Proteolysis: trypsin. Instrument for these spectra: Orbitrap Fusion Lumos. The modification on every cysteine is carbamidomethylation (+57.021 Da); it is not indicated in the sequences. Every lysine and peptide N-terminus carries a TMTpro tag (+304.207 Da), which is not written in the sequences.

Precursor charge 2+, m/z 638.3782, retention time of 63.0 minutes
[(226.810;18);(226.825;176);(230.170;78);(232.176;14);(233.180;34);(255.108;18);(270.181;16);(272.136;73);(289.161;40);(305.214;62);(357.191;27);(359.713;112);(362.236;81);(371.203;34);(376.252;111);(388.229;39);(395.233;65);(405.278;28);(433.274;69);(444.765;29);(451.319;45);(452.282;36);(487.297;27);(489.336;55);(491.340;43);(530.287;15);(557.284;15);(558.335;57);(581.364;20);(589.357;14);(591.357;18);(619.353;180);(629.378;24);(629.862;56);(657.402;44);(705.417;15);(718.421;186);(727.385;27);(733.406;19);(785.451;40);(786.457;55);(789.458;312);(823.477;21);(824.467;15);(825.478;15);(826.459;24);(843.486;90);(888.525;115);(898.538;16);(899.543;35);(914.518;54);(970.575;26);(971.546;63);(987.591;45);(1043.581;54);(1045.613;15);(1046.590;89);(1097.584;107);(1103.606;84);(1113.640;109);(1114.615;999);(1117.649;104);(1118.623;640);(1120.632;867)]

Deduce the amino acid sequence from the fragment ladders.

For precursor m/z 638.3782 and charge 2+: neutral mass 1274.742 Da.

y ladder as read from the C-terminus, with water plus a proton (19.018) as the base:
y2 289.161: +270.143 = perhaps N + R (order unknown)
y3 388.229: +99.068 = V
y4 487.297: +99.068 = V
y5 558.335: +71.038 = A
y6 657.402: +99.067 = V
y7 843.486: +186.084 = W
y8 914.518: +71.032 = A
From: last y ion; to: whole peptide (MH+); difference: 361.23 = G with the terminal +304.21

b ladder as read from the N-terminus, with a proton (1.007) as the base:
b1 362.236: +361.229 = G with the terminal +304.21
b2 433.274: +71.038 = A
b3 619.353: +186.079 = W
b4 718.421: +99.068 = V
b5 789.458: +71.037 = A
b6 888.525: +99.067 = V
b7 987.591: +99.066 = V
From the end of the b ladder to the whole peptide (MH+, less water): 270.15 = perhaps N + R (order unknown)

The steps fix GAWVAVV[270.143 Da], where a mass stands for residues that they leave open.

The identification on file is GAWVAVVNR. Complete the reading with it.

270.143 Da is NR, whose residues add up to 270.144.
Peptide mass: 1274.742 Da (calculated).

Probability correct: 99%
Ion assignments: int VAV = 270.181 | y2-NH3 = 272.136 | y2 = 289.161 | cleaved tag = 305.214 | int AWV = 357.191 | b1 = 362.236 | y3-NH3 = 371.203 | y3 = 388.229 | a2 = 405.278 | b2 = 433.274 | y4 = 487.297 | y5 = 558.335 | a3 = 591.357 | b3 = 619.353 | p-H2O^2 = 629.378 | p-NH3^2 = 629.862 | y6 = 657.402 | b4 = 718.421 | b5 = 789.458 | y7-NH3 = 826.459 | y7 = 843.486 | b6 = 888.525 | y8 = 914.518 | b7 = 987.591